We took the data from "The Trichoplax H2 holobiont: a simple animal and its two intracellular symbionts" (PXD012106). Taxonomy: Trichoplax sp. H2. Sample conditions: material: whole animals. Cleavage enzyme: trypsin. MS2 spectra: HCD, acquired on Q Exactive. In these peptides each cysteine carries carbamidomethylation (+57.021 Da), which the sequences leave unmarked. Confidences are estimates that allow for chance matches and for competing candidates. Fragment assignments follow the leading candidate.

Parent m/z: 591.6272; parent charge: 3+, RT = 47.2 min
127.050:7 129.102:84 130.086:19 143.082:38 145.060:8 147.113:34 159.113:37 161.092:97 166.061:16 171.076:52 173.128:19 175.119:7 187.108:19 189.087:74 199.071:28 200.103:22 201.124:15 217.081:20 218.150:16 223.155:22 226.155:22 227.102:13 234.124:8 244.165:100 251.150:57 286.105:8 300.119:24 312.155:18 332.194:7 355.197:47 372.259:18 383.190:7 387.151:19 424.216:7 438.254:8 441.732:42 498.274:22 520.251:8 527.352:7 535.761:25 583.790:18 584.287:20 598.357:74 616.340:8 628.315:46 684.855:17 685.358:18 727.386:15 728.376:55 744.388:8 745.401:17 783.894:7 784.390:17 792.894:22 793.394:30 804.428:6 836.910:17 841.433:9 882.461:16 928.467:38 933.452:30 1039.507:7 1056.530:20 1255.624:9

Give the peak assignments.
y1 at 147.113, y2 at 244.165, y3 at 372.259, y4^2 at 251.150, y5 at 598.357, y6 at 727.386, y7 at 841.433, y8 at 928.467, y9 at 1056.530, y11 at 1255.624, y11^2 at 628.315, y12^2 at 684.855, y13^2 at 728.376, y14^2 at 792.894, b2 at 189.087, y1-H2O at 129.102, y1-NH3 at 130.086, y2-H2O at 226.155, y6-H2O^2 at 355.197, y9-NH3 at 1039.507, y9-NH3^2 at 520.251, y10-H2O^2 at 583.790, y10-NH3^2 at 584.287, y14-H2O^2 at 783.894, y14-NH3^2 at 784.390, b2-H2O at 171.076, b3-H2O at 300.119, b4-H2O at 387.151, a2 at 161.092, internal SI-CO at 173.128, internal SE-H2O at 199.071, internal AQ at 200.103, internal SI at 201.124, internal SE at 217.081, internal EP at 227.102, y12^2 isotope at 685.358, y14^2 isotope at 793.394

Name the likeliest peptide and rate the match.
TSESIAQQSNEPEKPK
Probability: 99%
Runners-up: none found

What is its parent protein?
NECAP PHear domain-containing protein (TRIADDRAFT_57380, B3RZA3, Trichoplax adhaerens), residues 129 to 144.

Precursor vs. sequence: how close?
By calculation the m/z is 591.6269, which means an error of +0.5 ppm.